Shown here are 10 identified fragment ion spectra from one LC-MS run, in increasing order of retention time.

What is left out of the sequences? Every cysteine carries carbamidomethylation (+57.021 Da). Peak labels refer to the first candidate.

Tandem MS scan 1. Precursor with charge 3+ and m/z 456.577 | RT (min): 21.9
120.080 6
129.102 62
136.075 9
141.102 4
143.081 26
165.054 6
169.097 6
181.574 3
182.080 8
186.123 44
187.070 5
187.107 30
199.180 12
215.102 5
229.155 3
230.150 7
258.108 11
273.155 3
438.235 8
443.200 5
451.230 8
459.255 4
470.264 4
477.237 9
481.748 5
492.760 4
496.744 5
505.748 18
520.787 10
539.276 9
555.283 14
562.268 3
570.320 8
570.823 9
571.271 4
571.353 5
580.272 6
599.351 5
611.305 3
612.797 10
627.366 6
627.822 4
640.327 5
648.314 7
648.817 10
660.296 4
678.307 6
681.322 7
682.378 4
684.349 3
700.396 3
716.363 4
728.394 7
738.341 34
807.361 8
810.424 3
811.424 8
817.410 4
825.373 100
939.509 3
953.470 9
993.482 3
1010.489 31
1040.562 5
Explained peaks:
182.080,y1
438.235,y4
539.276,y5
640.327,y6
571.271,y10 2+
627.822,y11 2+
599.351,b5
728.394,b6
562.268,y10-H2O 2+
811.424,b7-H2O
1040.562,b9-H2O
520.787,b9-H2O 2+
199.180,a2
571.353,a5
700.396,a6
136.075,immonium Y
Proposed peptide: LIRESETTKGAY
Estimated confidence: strong
Modified residues: none
Order not shown by the fragments: R3-S5, K9-A11
Apparently also in the isolation window: AADVGKSGTEREF [z=3] - b2 143.081, b3 258.108, y3 451.230, y4 580.272, y5 681.322, y6 738.341, y7 825.373, y8 953.470, y9 1010.489

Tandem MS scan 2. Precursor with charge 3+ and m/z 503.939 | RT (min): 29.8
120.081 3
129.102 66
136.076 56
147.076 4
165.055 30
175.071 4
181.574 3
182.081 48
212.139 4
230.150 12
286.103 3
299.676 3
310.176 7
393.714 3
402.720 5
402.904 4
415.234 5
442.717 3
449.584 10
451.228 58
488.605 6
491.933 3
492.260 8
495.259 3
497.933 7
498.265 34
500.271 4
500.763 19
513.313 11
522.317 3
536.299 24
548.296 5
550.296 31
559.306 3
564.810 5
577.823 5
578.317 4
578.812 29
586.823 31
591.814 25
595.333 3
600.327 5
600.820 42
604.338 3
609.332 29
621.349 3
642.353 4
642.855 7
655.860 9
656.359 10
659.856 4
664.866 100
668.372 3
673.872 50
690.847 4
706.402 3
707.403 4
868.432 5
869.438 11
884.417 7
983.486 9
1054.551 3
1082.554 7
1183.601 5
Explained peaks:
182.081,y1
310.176,y2
402.904,y10 3+
668.372,y11 2+
175.071,b2
393.714,b7 2+
451.228,b8 2+
500.763,b9 2+
550.296,b10 2+
600.820,b11 2+
664.866,b12 2+
595.333,y10-NH3 2+
659.856,y11-NH3 2+
286.103,b3-H2O
884.417,b8-NH3
442.717,b8-NH3 2+
983.486,b9-NH3
1082.554,b10-NH3
1183.601,b11-NH3
591.814,b11-H2O 2+
655.860,b12-H2O 2+
656.359,b12-NH3 2+
147.076,a2
497.933,prec-H2O 3+
498.265,prec-NH3 3+
212.139,internal TK-H2O
230.150,internal TK
136.076,immonium Y
Proposed peptide: SSEARVRDVVTKY
Estimated confidence: very strong
Modified residues: none
Order not shown by the fragments: A4-R7

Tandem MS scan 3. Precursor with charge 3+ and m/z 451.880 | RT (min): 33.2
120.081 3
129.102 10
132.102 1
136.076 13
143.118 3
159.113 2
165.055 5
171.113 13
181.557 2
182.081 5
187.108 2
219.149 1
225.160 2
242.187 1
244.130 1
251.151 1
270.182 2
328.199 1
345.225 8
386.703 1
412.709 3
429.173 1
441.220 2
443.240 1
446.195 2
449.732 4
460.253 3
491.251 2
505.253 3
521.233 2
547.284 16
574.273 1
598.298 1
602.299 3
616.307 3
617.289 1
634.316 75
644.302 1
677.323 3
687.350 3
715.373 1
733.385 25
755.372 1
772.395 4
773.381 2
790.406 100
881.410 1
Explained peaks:
182.081,y1
242.187,b2
687.350,b6
412.709,b7 2+
441.220,b8 2+
505.253,b9 2+
225.160,b2-NH3
136.076,immonium Y
Proposed peptide: KICGDIHGQYY
Estimated confidence: strong
Modified residues: only the fixed ones
Order not shown by the fragments: K1-I2, C3-I6
Apparently also in the isolation window: IGVSSDRGL [z=2] - y1 132.102, b2 171.113, b3 270.182, y3 345.225, y4 460.253, y5 547.284, y6 634.316, b7 715.373, y7 733.385, b8 772.395, y8 790.406

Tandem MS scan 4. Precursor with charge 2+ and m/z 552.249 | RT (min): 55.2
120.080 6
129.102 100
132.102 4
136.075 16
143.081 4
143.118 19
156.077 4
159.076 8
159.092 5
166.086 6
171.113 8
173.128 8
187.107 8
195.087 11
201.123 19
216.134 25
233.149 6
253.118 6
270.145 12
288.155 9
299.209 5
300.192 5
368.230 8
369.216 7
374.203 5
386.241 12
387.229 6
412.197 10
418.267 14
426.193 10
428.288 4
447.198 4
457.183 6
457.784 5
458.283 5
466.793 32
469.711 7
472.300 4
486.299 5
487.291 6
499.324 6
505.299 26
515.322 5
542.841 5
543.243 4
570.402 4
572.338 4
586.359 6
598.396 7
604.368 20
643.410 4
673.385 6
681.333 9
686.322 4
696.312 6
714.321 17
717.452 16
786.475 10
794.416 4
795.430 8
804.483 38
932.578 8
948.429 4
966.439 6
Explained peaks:
166.086,y1
253.118,y2
447.198,y4
966.439,y9
195.087,b2
457.183,b4
714.321,b7
426.193,b8 2+
469.711,b9 2+
948.429,y9-H2O
696.312,b7-H2O
686.322,a7
543.243,prec-H2O 2+
120.080,immonium F
Proposed peptide: HGFDISGHSF
Estimated confidence: strong
Modified residues: none
Order not shown by the fragments: F3-D4, I5-S6
Apparently also in the isolation window: GLKSLVSKGTL [z=2] - y1 132.102, b2 171.113, y2 233.149, b3 299.209, b4 386.241, y4 418.267, b5 499.324, y5 505.299, b6 598.396, y6 604.368, y7 717.452, y8 804.483, y9 932.578

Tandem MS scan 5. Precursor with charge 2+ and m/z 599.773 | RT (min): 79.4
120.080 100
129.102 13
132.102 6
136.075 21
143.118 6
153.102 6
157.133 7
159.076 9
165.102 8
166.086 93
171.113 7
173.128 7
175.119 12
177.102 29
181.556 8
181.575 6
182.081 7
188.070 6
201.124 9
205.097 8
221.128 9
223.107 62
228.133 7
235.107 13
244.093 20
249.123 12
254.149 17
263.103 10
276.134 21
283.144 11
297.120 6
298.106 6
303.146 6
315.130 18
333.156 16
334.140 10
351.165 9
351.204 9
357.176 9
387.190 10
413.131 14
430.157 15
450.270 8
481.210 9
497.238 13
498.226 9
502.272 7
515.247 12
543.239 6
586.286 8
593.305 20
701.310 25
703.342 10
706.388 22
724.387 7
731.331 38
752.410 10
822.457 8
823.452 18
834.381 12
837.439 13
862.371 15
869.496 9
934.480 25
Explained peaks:
166.086,y1
223.107,y2
351.165,y3
498.226,y4
159.076,b2
387.190,b4
515.247,b5
586.286,b6
701.310,b7
205.097,y2-H2O
333.156,y3-H2O
334.140,y3-NH3
481.210,y4-NH3
254.149,b3-H2O
497.238,b5-H2O
315.130,internal DQA
357.176,internal IDQ
430.157,internal DQAD
120.080,immonium F
Proposed peptide: ASIDQADFQGF
Estimated confidence: very strong
Modified residues: none
Order not shown by the fragments: A1-S2, I3-D4

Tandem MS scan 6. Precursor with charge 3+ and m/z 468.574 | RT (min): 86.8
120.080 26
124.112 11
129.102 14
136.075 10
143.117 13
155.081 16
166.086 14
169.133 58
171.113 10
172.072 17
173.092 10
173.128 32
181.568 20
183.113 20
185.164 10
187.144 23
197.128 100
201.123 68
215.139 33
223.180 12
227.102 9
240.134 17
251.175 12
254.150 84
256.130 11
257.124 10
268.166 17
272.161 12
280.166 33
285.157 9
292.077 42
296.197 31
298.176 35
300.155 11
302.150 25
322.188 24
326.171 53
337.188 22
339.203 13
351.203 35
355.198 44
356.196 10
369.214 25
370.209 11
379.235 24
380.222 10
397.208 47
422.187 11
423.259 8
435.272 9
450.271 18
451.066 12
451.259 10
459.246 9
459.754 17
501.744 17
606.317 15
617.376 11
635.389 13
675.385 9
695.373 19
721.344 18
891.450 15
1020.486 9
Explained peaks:
166.086,y1
322.188,y2
459.246,y3
606.317,y4
721.344,y5
891.450,y7
1020.486,y8
172.072,b2
285.157,b3
501.744,y8-H2O 2+
120.080,immonium F
Proposed peptide: GNLVEGLDFHRF
Estimated confidence: strong
Modified residues: none
Order not shown by the fragments: G1-N2, G6-L7

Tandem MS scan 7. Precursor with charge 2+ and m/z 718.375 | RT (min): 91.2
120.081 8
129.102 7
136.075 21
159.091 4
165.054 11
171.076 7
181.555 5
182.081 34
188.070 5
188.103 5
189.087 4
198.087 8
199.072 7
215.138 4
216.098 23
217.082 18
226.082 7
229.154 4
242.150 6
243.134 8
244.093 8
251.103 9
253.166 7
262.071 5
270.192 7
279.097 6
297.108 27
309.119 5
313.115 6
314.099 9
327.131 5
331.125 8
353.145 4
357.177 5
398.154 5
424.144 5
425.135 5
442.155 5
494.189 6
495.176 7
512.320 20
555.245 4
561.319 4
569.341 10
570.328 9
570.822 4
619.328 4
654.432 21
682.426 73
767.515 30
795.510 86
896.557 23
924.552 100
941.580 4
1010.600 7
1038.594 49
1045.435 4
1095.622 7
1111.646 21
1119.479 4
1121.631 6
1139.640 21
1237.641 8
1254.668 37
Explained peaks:
182.081,y1
297.108,y2
398.154,y3
270.192,b2
512.320,b4
569.341,b5
682.426,b6
795.510,b7
924.552,b8
1038.594,b9
1139.640,b10
570.328,b10 2+
1254.668,b11
279.097,y2-H2O
494.189,y4-H2O
495.176,y4-NH3
253.166,b2-NH3
1121.631,b10-H2O
561.319,b10-H2O 2+
1237.641,b11-NH3
619.328,b11-NH3 2+
654.432,a6
767.515,a7
896.557,a8
1010.600,a9
1111.646,a10
188.103,internal NT-CO
189.087,internal TD-CO
198.087,internal NT-H2O
199.072,internal TD-H2O
215.138,internal LE-CO
216.098,internal NT
217.082,internal TD
226.082,internal EN-H2O
243.134,internal LE
244.093,internal EN
313.115,internal NTD-H2O
331.125,internal NTD
357.177,internal LEN
136.075,immonium Y
Proposed peptide: IRLEGLLENTDY
Estimated confidence: very strong
Modified residues: none
Order not shown by the fragments: I1-R2, L3-E4

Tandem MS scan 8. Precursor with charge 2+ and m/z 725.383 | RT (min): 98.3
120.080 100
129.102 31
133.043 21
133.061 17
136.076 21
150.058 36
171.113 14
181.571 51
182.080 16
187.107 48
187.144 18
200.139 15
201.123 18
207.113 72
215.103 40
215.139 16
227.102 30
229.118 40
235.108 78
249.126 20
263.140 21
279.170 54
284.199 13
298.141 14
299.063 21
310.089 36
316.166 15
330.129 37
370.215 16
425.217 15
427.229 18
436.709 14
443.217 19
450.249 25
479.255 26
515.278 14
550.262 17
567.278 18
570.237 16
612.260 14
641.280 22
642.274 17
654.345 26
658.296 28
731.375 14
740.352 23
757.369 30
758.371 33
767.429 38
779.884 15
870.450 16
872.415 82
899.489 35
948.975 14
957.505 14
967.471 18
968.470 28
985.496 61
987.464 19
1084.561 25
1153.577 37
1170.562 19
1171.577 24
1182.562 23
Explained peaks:
279.170,y2
515.278,b5
872.415,b9
436.709,b9 2+
985.496,b10
1084.561,b11
968.470,b10-NH3
1153.577,b12-H2O
957.505,a10
120.080,immonium F
Proposed peptide: GESKLGGNEIVSFL
Estimated confidence: strong
Modified residues: none
Order not shown by the fragments: G1-L5, G6-E9, F13-L14

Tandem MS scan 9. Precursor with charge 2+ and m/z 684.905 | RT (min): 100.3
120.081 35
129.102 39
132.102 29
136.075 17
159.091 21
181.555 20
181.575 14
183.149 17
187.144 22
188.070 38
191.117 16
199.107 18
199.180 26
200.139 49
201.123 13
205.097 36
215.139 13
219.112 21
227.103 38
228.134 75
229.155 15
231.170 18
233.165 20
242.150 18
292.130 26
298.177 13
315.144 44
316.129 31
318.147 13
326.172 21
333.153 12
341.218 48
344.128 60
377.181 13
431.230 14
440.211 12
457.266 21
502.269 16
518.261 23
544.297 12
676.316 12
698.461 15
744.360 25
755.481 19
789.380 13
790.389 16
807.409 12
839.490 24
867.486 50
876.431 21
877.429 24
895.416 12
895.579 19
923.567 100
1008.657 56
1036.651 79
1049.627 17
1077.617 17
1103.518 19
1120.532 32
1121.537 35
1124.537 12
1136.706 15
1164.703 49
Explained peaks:
205.097,y1
333.153,y2
698.461,b6
755.481,b7
923.567,b9
1036.651,b10
1164.703,b11
315.144,y2-H2O
316.129,y2-NH3
867.486,y8-H2O
341.218,b6-NH3 2+
199.180,a2
1008.657,a10
159.091,immonium W
Proposed peptide: LITRLTGPALQW
Estimated confidence: strong
Modified residues: none
Order not shown by the fragments: L1-T6, P8-A9

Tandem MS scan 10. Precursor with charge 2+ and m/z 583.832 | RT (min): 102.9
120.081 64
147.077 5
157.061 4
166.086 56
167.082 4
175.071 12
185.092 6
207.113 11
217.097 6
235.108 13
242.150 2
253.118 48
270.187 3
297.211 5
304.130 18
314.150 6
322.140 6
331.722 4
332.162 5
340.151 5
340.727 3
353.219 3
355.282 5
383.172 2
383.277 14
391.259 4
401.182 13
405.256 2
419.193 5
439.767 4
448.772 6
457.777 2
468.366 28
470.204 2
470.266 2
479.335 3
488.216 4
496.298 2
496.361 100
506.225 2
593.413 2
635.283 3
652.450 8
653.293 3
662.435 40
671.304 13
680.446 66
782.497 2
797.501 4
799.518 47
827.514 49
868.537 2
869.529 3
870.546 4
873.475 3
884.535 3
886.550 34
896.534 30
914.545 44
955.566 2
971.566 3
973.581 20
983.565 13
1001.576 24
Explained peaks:
166.086,y1
253.118,y2
340.151,y3
671.304,y6
383.277,b3
496.361,b4
593.413,b5
297.211,b5 2+
680.446,b6
340.727,b6 2+
827.514,b7
914.545,b8
457.777,b8 2+
1001.576,b9
235.108,y2-H2O
322.140,y3-H2O
653.293,y6-H2O
479.335,b4-NH3
662.435,b6-H2O
331.722,b6-H2O 2+
405.256,b7-H2O 2+
896.534,b8-H2O
448.772,b8-H2O 2+
983.565,b9-H2O
355.282,a3
468.366,a4
652.450,a6
799.518,a7
886.550,a8
973.581,a9
147.077,internal SS-CO
157.061,internal SS-H2O
167.082,internal PS-H2O
175.071,internal SS
185.092,internal PS
314.150,internal PSF-H2O
332.162,internal PSF
419.193,internal PSFS
506.225,internal PSFSS
120.081,immonium F
Proposed peptide: RILLPSFSSF
Estimated confidence: very strong
Modified residues: none
Order not shown by the fragments: R1-L3

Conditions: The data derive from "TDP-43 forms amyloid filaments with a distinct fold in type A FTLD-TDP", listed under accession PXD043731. Origin (species): Homo sapiens. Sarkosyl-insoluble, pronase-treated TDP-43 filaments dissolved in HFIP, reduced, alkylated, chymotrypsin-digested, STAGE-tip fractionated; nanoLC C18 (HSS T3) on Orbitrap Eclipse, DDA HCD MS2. The digesting enzyme was chymotrypsin. Precursors were fragmented using HCD; instrument: Orbitrap Eclipse.